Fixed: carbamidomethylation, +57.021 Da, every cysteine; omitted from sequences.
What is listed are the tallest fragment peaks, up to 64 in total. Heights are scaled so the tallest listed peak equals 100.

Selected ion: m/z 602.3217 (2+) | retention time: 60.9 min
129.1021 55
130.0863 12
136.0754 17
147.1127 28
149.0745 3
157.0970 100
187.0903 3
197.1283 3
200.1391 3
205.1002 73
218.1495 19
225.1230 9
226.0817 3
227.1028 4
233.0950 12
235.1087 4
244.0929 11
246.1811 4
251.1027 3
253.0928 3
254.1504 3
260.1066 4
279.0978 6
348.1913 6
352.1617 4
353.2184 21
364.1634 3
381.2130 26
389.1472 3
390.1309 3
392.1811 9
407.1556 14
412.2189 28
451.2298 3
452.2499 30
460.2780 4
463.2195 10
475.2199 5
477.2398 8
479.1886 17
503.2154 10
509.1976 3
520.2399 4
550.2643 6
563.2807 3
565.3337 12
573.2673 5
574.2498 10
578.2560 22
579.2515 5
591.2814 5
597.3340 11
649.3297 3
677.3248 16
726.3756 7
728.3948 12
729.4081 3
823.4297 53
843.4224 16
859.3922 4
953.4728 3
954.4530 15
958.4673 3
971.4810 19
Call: [Gln->pyro-Glu]-QLGVPEHDVVK
Estimated confidence: 99%
PTMs: cyclisation to pyroglutamate on the N-terminus; Chemical formula: C54H86N14O17; Calculated mass: 1202.6295 Da; Precursor mass error: -0.6 ppm; Cleavages seen: 8 of 10; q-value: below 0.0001; From protein: Cys-tRNA(Pro)/Cys-tRNA(Cys) deacylase (Rmet_0518, Q1LR22); Measured neutral mass: 1202.629 Da; Stretches of unproven order: Q1-L2, G3-V4
Peaks accounted for:
y1-H2O 129.1021
y1-NH3 130.0863
y1 147.1127
a2 197.1283
b2 225.1230
y2 246.1811
a3 254.1504
int HDV 352.1617
a4 353.2184
int PEH 364.1634
b4 381.2130
y7 2+ 412.2189
int HDVV 451.2298
y4 460.2780
int PEHD 479.1886
int PEHDV 578.2560
y5 597.3340
int PEHDVV 677.3248
y6 726.3756
y7 823.4297
b8 859.3922
b9 958.4673
Likely interfering peptide: TMQDYIAYAK [z=2] - y2 218.1495, b2 233.0950, y4 452.2499, y5 565.3337, y6 728.3948, y7 843.4224, y8 971.4810

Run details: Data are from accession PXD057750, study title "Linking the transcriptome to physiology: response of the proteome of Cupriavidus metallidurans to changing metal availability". The biological material was derived from Cupriavidus metallidurans CH34. Conditions of this sample: medium: Tris-buffered mineral salt medium with sodium gluconate. Protease used: trypsin. The peptide ions were fragmented by HCD; the mass spectrometer was Orbitrap Exploris 480.